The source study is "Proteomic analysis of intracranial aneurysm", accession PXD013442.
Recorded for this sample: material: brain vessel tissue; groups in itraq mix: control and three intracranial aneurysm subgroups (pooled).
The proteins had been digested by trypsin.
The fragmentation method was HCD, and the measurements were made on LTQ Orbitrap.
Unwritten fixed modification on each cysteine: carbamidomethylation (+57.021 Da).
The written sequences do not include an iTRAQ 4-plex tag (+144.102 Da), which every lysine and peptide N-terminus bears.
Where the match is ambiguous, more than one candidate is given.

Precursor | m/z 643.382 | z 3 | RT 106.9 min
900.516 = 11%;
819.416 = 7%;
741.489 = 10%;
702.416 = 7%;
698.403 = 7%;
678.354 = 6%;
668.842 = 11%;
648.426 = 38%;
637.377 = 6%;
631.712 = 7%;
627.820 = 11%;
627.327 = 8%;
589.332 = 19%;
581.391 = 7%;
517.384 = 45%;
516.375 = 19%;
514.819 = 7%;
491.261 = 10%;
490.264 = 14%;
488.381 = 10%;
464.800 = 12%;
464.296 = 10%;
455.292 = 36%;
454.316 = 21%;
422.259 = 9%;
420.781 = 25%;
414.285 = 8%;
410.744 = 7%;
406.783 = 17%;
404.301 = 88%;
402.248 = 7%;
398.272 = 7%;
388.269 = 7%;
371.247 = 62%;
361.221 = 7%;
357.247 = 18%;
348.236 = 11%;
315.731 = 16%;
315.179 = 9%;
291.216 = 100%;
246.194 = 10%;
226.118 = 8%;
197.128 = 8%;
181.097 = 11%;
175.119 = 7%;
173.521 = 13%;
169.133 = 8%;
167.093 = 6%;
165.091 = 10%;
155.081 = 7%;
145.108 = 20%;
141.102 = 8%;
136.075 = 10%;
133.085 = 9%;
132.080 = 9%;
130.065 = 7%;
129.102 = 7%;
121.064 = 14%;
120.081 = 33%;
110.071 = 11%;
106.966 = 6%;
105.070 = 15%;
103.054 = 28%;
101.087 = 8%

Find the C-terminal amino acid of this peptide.
Arginine [R].

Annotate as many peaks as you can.
y1+ +R 175.119
y3+ +VS 361.221
y4+ +E 490.264
y5+ +V 589.332
y6+ +L 702.416
y8+ +PT 900.516
b2+ +KV 516.375
b4+ +PQ 741.489
b4++ 371.247
b5++ +V 420.781
b6++ +S 464.296
b7++ +T 514.819
b6-H2O++ 455.292
a2+ 488.381
parent-H2O+++ 637.377
cleaved tag 145.108
b6++ iso1 464.800

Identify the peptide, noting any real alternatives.
KVPQVSTPTLVEVSR [0.90]